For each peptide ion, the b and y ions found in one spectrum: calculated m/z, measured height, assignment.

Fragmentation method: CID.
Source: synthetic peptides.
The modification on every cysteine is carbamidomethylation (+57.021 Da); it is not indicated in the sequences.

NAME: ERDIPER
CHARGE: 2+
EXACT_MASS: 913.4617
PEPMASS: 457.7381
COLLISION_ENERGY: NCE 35
#mz;Intensity;Annotation
175.119;22;y1
257.635;1;b4 2+
286.151;8;b2
304.162;5;y2
393.217;100;y6 2+
401.214;65;y3
514.262;54;b4
611.315;7;b5
629.325;16;y5
740.357;31;b6
785.426;3;y6

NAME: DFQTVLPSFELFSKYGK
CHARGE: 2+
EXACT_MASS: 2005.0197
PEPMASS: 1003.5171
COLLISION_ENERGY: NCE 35
#mz;Intensity;Annotation
367.198;2;y3
391.161;2;b3
492.209;4;b4
582.325;3;y5
591.277;5;b5
651.840;2;y11 2+
704.361;6;b6
708.382;3;y12 2+
729.393;3;y6
808.440;5;y14 2+
842.477;3;y7
872.469;4;y15 2+
946.004;15;y16 2+
971.520;6;y8
1118.588;2;y9
1205.620;3;y10
1302.673;100;y11
1415.757;47;y12
1514.825;6;y13
1615.873;5;y14
1802.900;1;b15

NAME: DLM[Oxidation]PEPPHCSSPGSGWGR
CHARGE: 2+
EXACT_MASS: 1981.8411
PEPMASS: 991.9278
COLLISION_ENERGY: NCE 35
#mz;Intensity;Annotation
376.154;5;b3
475.241;2;y4
562.273;2;y5
590.742;2;b10 2+
594.254;8;y11 2+
602.249;2;b5
619.295;2;y6
642.781;3;y12 2+
682.784;2;b12 2+
691.307;100;y13 2+
716.347;23;y7
783.322;1;b15 2+
803.379;8;y8
804.355;44;y15 2+
877.872;11;y16 2+
890.411;11;y9
933.413;6;b8
934.414;34;y17 2+
1050.442;14;y10
1093.444;3;b9
1180.476;3;b10
1187.501;3;y11
1267.508;7;b11
1284.554;9;y12
1381.607;61;y13
1421.582;1;b13
1607.702;19;y15
1808.737;1;b17

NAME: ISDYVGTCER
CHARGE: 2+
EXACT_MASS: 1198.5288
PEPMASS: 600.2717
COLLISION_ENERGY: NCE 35
#mz;Intensity;Annotation
201.123;3;b2
304.162;2;y2
316.150;7;b3
464.192;9;y3
479.214;10;b4
500.214;2;y8 2+
543.730;2;y9 2+
565.240;11;y4
578.282;36;b5
622.261;100;y5
635.304;4;b6
721.330;35;y6
736.351;2;b7
884.393;11;y7
896.382;1;b8
999.420;18;y8
1025.424;2;b9
1086.452;6;y9

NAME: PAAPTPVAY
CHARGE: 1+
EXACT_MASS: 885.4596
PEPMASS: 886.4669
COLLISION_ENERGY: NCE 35
#mz;Intensity;Annotation
337.187;2;b4
438.235;24;b5
449.239;46;y4
535.287;2;b6
550.287;3;y5
634.356;54;b7
647.340;100;y6
705.393;93;b8
718.377;47;y7
789.414;2;y8

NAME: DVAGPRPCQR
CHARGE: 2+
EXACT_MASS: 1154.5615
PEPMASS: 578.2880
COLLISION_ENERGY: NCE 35
#mz;Intensity;Annotation
175.119;3;y1
215.103;3;b2
286.140;2;b3
407.211;2;y6 2+
427.203;6;b8 2+
435.722;5;y7 2+
463.208;10;y3
471.240;6;y8 2+
491.232;1;b9 2+
520.775;100;y9 2+
560.261;36;y4
596.315;8;b6
853.398;9;b8
981.457;6;b9

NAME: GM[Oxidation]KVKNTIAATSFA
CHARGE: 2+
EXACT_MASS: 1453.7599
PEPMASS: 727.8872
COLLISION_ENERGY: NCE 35
#mz;Intensity;Annotation
333.159;4;b3
432.228;12;b4
480.271;3;b9 2+
496.240;10;y5
512.277;1;y10 2+
515.789;2;b10 2+
560.323;8;b5
561.811;4;y11 2+
566.313;9;b11 2+
567.277;17;y6
609.829;4;b12 2+
625.859;8;y12 2+
674.365;38;b6
680.361;4;y7
683.363;100;b13 2+
699.376;3;y13 2+
775.413;7;b7
781.409;2;y8
888.497;45;b8
895.452;12;y9
959.534;44;b9
1023.547;12;y10
1030.571;4;b10
1122.615;9;y11
1131.619;2;b11
1250.710;3;y12

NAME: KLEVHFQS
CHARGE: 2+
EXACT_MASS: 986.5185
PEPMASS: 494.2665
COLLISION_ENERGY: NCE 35
#mz;Intensity;Annotation
234.108;7;y2
242.186;3;b2
304.182;2;b5 2+
371.229;6;b3
377.716;10;b6 2+
381.177;12;y3
441.745;100;b7 2+
470.297;11;b4
518.236;20;y4
607.356;42;b5
617.304;13;y5
746.347;24;y6
754.425;40;b6
859.431;33;y7
882.483;2;b7

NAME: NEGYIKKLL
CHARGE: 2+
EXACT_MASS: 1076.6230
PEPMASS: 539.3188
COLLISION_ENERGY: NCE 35
#mz;Intensity;Annotation
244.093;39;b2
245.186;21;y2
301.114;28;b3
373.281;22;y3
389.265;2;y6 2+
417.776;57;y7 2+
464.178;56;b4
473.771;100;b8 2+
482.297;71;y8 2+
501.376;33;y4
577.262;12;b5
614.460;40;y5
705.357;4;b6
777.523;15;y6
833.452;35;b7
834.545;97;y7
946.536;5;b8

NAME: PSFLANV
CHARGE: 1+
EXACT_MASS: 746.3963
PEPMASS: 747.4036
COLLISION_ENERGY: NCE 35
#mz;Intensity;Annotation
232.129;1;y2
303.166;2;y3
332.160;27;b3
416.250;8;y4
445.245;44;b4
516.282;100;b5
563.319;17;y5
630.325;90;b6
650.351;2;y6

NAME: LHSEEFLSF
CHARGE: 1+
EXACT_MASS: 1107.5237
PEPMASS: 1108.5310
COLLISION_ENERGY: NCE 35
#mz;Intensity;Annotation
338.182;2;b3
467.225;2;b4
596.267;13;b5
743.336;43;b6
771.356;1;y6
856.420;100;b7
858.388;3;y7
943.452;66;b8
995.447;3;y8

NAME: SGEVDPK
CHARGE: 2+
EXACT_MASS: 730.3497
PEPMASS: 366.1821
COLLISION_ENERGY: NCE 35
#mz;Intensity;Annotation
145.061;11;b2
229.634;2;y4 2+
244.166;100;y2
274.103;18;b3
294.155;2;y5 2+
359.193;6;y3
373.172;4;b4
458.261;24;y4
488.199;73;b5
587.304;19;y5
644.325;4;y6

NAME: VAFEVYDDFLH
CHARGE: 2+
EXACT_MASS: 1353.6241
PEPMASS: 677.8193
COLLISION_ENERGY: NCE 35
#mz;Intensity;Annotation
269.161;3;y2
318.181;6;b3
416.229;5;y3
447.224;29;b4
519.232;3;y8 2+
531.256;28;y4
546.292;31;b5
592.767;68;y9 2+
628.285;5;y10 2+
646.283;32;y5
709.356;10;b6
809.346;100;y6
824.383;6;b7
908.415;45;y7
939.409;3;b8
1037.457;20;y8
1184.526;14;y9
1199.562;1;b10
1255.563;3;y10